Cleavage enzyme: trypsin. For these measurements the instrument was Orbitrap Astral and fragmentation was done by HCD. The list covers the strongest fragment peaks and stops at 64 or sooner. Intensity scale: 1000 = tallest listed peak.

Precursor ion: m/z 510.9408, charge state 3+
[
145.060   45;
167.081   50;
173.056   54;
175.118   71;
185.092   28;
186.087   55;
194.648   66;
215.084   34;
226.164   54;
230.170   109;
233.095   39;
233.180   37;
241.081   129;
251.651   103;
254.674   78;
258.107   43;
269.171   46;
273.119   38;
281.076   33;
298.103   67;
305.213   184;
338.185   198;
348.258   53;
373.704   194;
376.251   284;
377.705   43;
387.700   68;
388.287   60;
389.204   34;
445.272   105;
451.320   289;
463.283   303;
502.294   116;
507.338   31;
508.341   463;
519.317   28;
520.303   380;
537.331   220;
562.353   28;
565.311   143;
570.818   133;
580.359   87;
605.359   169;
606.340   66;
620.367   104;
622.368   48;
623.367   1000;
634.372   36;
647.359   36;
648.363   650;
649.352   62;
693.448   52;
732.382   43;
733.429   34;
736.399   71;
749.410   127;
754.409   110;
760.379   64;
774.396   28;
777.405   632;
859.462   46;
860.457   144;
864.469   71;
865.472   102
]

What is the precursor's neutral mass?
1529.801 Da, calculated as (m/z − 1.00728) × 3.

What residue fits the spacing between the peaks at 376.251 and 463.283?
The interval measures 87.032 and matches serine (S), residue mass 87.032.

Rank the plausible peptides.
(tmtpro)-ASGQEMN(deam)GK(tmtpro)
How sure: almost certain, 99%

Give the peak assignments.
451.320 y1+; 226.164 y1++; 508.341 y2+; 254.674 y2++; 623.367 y3+; 754.409 y4+; 377.705 y4++; 376.251 b1+; 463.283 b2+; 520.303 b3+; 648.363 b4+; 777.405 b5+; 605.359 y3-H2O+; 606.340 y3-NH3+; 736.399 y4-H2O+; 445.272 b2-H2O+; 502.294 b3-H2O+; 760.379 b5-NH3+; 348.258 a1+; 620.367 a4+; 749.410 a5+; 145.060 SG internal; 173.056 N(deam)G internal; 186.087 GQ internal; 258.107 QE internal; 273.119 SGQ internal; 305.213 whole tag

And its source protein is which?
Tubulin polymerization-promoting protein family member 3 (TPPP3, Q9BW30), residues 25 to 33.

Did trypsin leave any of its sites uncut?
Zero missed sites.